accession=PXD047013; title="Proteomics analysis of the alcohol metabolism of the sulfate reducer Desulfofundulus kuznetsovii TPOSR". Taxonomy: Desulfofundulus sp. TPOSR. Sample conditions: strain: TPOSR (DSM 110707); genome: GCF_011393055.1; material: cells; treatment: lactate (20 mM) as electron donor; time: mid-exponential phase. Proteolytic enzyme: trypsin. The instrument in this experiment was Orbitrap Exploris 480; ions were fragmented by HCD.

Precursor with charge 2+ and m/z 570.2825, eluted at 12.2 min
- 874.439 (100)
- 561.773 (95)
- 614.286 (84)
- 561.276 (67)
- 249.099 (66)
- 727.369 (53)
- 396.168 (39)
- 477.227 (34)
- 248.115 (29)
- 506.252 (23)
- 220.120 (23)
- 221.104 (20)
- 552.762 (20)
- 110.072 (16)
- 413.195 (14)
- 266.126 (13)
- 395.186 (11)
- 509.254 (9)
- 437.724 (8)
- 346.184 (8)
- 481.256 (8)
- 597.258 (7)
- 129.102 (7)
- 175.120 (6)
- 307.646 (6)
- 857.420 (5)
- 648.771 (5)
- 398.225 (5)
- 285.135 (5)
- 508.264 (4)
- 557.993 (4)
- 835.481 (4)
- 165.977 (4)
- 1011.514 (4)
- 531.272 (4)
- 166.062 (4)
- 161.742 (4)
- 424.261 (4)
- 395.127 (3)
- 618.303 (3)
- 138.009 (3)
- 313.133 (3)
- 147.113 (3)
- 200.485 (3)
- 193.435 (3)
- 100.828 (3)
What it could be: {"QHFIHMNGR": "99%"}
Modified residues: none
Molecular formula: C49H74N18O12S
Monoisotopic mass: 1138.5454 Da
Precursor mass error: +4.4 ppm
Explained intensity: 83%
Cleavages seen: 7 of 8
Precursor neutral mass: 1138.550 Da
Residues whose order the peaks leave open: N7-G8
Identified fragments:
- 874.439 (100) y7
- 561.773 (95) prec-17^2+
- 614.286 (84) y5
- 561.276 (67) prec-18^2+
- 249.099 (66) b2-17
- 727.369 (53) y6
- 396.168 (39) b3-17
- 477.227 (34) y4
- 248.115 (29) b2-18
- 506.252 (23) y8^2+
- 220.120 (23) ?
- 221.104 (20) ?
- 552.762 (20) ?
- 110.072 (16) imm H
- 413.195 (14) b3
- 266.126 (13) b2
- 395.186 (11) b3-18
- 509.254 (9) b4-17
- 437.724 (8) y7^2+
- 346.184 (8) y3
- 481.256 (8) ?
- 597.258 (7) y5-17
- 129.102 (7) ?
- 175.120 (6) y1
- 307.646 (6) y5^2+
- 857.420 (5) y7-17
- 648.771 (5) ?
- 398.225 (5) ?
- 285.135 (5) internal HF
- 508.264 (4) b4-18
- 557.993 (4) ?
- 835.481 (4) ?
- 165.977 (4) ?
- 1011.514 (4) ?
- 531.272 (4) ?
- 166.062 (4) ?
- 161.742 (4) ?
- 424.261 (4) ?
- 395.127 (3) ?
- 618.303 (3) ?
- 138.009 (3) ?
- 313.133 (3) ?
- 147.113 (3) ?
- 200.485 (3) ?
- 193.435 (3) ?
- 100.828 (3) ?